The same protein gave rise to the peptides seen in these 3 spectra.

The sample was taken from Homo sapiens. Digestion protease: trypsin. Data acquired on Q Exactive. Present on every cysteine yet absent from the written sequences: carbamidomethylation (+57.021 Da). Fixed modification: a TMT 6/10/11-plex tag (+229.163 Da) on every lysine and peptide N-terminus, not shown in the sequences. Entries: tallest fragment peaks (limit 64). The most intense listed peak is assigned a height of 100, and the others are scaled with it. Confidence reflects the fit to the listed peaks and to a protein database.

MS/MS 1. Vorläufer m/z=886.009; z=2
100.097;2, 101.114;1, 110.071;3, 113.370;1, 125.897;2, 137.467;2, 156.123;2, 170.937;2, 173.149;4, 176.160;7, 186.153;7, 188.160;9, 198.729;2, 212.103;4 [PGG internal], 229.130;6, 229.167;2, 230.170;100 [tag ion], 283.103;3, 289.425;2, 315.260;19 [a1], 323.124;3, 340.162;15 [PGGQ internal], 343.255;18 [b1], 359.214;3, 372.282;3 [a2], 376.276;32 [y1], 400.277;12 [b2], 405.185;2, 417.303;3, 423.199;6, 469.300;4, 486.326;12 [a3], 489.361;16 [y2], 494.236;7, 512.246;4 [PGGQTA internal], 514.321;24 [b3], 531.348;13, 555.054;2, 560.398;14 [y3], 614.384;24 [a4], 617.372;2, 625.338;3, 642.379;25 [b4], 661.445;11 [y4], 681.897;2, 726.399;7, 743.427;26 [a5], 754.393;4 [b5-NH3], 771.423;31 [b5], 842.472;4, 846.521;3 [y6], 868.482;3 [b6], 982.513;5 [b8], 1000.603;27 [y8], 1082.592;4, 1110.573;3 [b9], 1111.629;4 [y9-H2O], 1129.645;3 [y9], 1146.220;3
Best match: LGNQEPGGQTALK (prob. 0.99)

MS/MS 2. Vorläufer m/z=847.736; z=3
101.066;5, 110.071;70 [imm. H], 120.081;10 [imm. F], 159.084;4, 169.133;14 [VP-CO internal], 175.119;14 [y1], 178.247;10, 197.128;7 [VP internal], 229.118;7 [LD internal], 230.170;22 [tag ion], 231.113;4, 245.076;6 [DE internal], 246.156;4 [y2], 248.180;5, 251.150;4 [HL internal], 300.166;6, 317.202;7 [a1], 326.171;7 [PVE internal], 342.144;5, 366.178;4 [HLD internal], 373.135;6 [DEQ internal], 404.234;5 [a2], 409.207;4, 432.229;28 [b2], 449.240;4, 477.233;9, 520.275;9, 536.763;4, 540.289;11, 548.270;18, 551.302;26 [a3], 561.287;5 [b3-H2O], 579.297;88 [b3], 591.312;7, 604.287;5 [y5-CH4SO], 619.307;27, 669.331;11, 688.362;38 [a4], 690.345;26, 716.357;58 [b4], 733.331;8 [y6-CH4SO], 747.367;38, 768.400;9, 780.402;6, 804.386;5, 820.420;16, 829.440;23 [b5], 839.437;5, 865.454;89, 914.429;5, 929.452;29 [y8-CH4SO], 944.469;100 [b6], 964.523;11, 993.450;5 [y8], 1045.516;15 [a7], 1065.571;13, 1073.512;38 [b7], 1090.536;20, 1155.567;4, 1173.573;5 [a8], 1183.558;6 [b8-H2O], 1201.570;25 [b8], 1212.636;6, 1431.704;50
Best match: DSFHLDEQFTVPVEM(+15.99)M(+15.99)QAR (prob. 0.99)

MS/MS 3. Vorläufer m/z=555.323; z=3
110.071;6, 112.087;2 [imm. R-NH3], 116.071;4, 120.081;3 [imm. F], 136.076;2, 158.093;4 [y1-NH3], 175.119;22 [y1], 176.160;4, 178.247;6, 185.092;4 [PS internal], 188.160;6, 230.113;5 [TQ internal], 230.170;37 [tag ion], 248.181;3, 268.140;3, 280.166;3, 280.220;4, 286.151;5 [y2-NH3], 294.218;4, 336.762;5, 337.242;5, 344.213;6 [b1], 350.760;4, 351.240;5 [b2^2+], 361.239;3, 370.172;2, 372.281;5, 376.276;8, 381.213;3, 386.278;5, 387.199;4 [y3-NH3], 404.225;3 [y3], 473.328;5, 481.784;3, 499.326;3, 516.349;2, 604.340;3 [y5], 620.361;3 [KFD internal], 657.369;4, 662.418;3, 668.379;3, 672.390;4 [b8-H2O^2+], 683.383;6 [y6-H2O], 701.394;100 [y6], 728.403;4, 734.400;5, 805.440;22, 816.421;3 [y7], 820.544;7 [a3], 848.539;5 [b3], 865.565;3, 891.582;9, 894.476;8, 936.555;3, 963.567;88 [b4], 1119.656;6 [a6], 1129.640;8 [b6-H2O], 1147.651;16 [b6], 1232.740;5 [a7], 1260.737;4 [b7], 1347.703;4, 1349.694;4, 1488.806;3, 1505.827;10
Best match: NKFDPSLTQR (prob. 0.99)

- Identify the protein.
  Alpha-2-antiplasmin (SERPINF2, P08697).

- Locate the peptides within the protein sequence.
  LGNQEPGGQTALK (52-64), NKFDPSLTQR (243-252), DSFHLDEQFTVPVEMMQAR (253-271).

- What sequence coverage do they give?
  Coverage: 42 of 491 residues, 9%.